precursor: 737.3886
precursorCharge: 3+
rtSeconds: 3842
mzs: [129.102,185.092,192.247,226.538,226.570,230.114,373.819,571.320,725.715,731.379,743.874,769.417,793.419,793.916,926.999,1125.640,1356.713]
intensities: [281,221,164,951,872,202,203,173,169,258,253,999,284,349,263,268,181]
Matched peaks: 230.11 -> b2, 571.32 -> y5, 731.38 -> p-18^3, 743.87 -> y13^2, 769.42 -> y7, 793.42 -> y14^2, 793.92 -> y14^2+i, 927.00 -> y17^2, 1125.64 -> y10
Possible peptides: {"QTAGPGLVMTEVEKPTELGPR": 0.90}
Mods: none | Calculated monoisotopic mass: 2209.1413 Da | Precursor error: +1.2 ppm | Explained intensity: 50% | Cleavages seen: 7 of 20 | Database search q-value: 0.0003 | Protein's organism: Fervidobacterium gondwanense

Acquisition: In terms of species, the sample is from Fervidobacterium gondwanense DSM 13020. Sample conditions: strain: DSM 13020; genome: CP126501. Proteins were proteolysed with trypsin. The measurements were made on Orbitrap Exploris 480.